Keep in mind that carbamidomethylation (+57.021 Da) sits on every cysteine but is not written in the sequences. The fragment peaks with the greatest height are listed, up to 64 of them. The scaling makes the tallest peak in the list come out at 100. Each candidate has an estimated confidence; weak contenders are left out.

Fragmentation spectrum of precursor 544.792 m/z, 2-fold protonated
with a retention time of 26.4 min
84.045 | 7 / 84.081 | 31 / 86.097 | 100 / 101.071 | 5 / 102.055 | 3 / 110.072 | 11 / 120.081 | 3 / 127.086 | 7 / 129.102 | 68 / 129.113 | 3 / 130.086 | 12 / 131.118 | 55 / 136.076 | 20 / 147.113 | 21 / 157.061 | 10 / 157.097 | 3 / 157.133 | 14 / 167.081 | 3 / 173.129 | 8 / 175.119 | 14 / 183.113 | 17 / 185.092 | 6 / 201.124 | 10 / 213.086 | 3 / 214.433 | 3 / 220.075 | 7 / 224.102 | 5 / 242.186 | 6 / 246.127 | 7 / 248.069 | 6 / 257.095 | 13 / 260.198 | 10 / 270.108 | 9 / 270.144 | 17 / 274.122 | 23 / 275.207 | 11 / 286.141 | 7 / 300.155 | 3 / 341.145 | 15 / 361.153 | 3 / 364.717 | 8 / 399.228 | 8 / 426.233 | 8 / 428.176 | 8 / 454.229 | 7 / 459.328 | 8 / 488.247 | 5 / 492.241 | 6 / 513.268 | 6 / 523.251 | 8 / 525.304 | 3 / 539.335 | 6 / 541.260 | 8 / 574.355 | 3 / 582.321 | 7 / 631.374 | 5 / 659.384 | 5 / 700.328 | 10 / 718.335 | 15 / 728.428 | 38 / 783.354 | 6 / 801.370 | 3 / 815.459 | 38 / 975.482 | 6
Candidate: LCSPGDALKK (confidence 0.99)
Marked peaks: {"imm K-NH3": 84.081, "imm L/I": 86.097, "y_1-H2O": 129.102, "y_1-NH3": 130.086, "y_1": 147.113, "a_2": 246.127, "internal PGD": 270.108, "b_2": 274.122, "y_2": 275.207, "internal DAL": 300.155, "internal PGDA": 341.145, "b_3": 361.153, "y_7 2+": 364.717, "y_8-H2O 2+": 399.228, "internal PGDAL": 454.229, "y_4": 459.328, "y_9 2+": 488.247, "y_5": 574.355, "internal PGDALK": 582.321, "y_6": 631.374, "y_7": 728.428, "y_8": 815.459, "y_9": 975.482}

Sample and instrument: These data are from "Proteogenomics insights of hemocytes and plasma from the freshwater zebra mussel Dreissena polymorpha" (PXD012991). Sample origin: Dreissena polymorpha. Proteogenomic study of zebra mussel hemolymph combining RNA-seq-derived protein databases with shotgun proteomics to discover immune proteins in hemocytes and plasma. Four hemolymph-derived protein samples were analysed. Digestion of the proteins employed trypsin. Recorded on Q Exactive.